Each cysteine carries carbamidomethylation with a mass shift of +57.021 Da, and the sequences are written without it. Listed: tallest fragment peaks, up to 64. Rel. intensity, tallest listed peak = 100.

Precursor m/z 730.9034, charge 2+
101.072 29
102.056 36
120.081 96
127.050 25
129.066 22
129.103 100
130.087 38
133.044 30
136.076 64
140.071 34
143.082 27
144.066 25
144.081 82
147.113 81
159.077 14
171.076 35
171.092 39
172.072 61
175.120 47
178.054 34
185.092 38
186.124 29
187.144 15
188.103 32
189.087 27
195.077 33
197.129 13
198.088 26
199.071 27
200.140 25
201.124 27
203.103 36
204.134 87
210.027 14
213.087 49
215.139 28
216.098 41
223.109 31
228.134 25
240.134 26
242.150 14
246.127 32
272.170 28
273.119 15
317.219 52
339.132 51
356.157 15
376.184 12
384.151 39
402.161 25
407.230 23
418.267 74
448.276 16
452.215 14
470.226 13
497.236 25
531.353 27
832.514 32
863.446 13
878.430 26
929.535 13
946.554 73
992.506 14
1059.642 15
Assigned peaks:
147.113: y1 +K
204.134: y2 +G
317.219: y3 +L
418.267: y4 +T
531.353: y5 +L
832.514: y8 +TSL
946.554: y9 +N
1059.642: y10 +I
402.161: b4
129.103: y1-18
130.087: y1-17
186.124: y2-18
929.535: y9-17
213.087: b2-18
384.151: b4-18
497.236: b5-18
102.056: a1
203.103: a2
273.119: internal-TGN
Potential peptides:
#1 ETGNINTSLLTLGK	99%
Modifications: none; Elemental formula: C62H109N17O23; Intensity explained: 38%; Protein: Kinesin-like protein KIF20B (KIF20B, Q96Q89); Protein positions: 399-412; Species: Homo sapiens; Observed mass: 1459.792 Da; Stretches of unproven order: E1-N4, T7-L9

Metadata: The sample originates from Homo sapiens. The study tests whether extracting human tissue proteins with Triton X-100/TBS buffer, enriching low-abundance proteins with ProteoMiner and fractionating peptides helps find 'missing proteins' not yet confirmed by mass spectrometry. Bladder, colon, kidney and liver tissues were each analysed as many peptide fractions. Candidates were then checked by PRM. The sample: material: colon tissue; method: LC-MS/MS, Q Exactive HF. Proteolysis was carried out with trypsin. These are HCD spectra.